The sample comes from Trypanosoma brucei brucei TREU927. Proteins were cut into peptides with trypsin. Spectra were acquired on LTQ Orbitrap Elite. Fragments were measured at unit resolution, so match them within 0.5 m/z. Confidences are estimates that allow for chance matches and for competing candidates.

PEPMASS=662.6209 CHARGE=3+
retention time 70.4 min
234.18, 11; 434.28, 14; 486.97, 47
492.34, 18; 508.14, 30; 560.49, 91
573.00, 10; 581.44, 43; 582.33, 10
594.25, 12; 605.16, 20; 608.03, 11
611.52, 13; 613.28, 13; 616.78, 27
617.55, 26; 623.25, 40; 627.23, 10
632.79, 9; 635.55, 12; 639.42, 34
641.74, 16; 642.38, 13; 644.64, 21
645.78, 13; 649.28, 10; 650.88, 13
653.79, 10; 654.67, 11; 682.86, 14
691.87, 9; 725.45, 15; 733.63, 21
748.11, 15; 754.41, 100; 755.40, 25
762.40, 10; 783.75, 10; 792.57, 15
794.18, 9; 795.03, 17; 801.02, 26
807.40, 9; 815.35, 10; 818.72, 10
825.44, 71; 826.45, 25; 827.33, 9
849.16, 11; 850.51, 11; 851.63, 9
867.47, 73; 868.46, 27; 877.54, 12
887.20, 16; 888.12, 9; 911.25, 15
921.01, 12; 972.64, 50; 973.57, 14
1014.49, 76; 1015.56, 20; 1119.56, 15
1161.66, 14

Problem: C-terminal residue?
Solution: K (lysine).

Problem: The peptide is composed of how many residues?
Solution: Its length is 16 residues.

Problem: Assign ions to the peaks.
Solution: 234.18 (y(2)), 492.34 (y(4)), 639.42 (y(5)), 754.41 (y(6)), 825.44 (y(7)), 972.64 (y(8)), 486.97 (y(8)(2+)), 1119.56 (y(9)), 560.49 (y(9)(2+)), 623.25 (b(5)), 867.47 (b(7)), 1014.49 (b(8)), 1161.66 (b(9)), 581.44 (b(9)(2+)), 616.78 (b(10)(2+)), 748.11 (b(12)(2+)), 807.40 (y(7)-H2O), 608.03 (b(10)-H2O(2+)), 755.40 (y(6) iso1), 826.45 (y(7) iso1), 868.46 (b(7) iso1), 973.57 (y(8) iso1), 1015.56 (b(8) iso1)

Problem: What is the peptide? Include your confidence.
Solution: TNYDEPFFFADFEESK, probability 99%

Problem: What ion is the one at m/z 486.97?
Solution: The peak at m/z 486.97 belongs to y(8)(2+), i.e. the last 8 residues (FADFEESK), charge 2+.

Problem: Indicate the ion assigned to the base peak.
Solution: The peak at m/z 754.41 belongs to y(6), i.e. the last 6 residues (DFEESK), charge 1+.

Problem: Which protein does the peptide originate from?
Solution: Uncharacterized protein (Tb11.01.3500, Q383B7), residues 146 to 161.

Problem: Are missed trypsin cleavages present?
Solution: Zero missed sites.